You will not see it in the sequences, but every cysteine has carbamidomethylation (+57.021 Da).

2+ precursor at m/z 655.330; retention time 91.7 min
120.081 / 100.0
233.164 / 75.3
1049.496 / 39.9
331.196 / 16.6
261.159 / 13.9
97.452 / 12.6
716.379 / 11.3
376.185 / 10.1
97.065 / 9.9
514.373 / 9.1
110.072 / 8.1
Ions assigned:
- 331.196: y(3)
- 716.379: y(6)
- 1049.496: y(9)
- 261.159: b(2)
- 376.185: b(3)
- 233.164: a(2)
- 110.072: Imm-H
- 120.081: Imm-F
Rank 1: FIDFAHTFPSK, 90%
Modifications: none
Chemical formula: C64H88N14O16
Monoisotopic mass: 1308.6503 Da
Matched intensity: 90%
Backbone bonds with an ion: 4 of 10
Source protein: Inositol polyphosphate multikinase (CHLRE_12g555450v5, A8IYR0)
Species: Chlamydomonas reinhardtii
Neutral mass: 1308.645 Da

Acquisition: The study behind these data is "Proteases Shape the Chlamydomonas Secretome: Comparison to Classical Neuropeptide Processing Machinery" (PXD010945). The origin of the sample is Chlamydomonas reinhardtii. Conditions of this sample: material: soluble secretome of mating gametes; extract: SDS-PAGE gel slice, tryptic digest. Digestion of the proteins employed trypsin. The peptides were measured on Orbitrap Fusion.